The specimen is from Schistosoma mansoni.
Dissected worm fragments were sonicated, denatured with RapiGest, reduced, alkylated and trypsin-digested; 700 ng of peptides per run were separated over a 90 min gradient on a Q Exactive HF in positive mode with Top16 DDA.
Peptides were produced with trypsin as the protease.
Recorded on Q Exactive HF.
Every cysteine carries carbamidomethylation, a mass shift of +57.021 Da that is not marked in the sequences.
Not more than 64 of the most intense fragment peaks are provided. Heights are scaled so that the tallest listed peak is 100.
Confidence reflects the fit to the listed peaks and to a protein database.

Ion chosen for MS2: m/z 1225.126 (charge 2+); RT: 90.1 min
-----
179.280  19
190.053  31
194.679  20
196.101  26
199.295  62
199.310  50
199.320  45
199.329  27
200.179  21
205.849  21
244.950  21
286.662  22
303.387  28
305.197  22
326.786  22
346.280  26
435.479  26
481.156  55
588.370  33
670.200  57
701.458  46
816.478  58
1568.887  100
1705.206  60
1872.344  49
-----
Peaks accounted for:
588.370 → y6
701.458 → y7
816.478 → y8
190.053 → b1
670.200 → b5
481.156 → internal DSYD
Peptide: [+42.0106]-M[+15.9949]DSYDVITNQPVVIDIGTGILK (confidence 60%)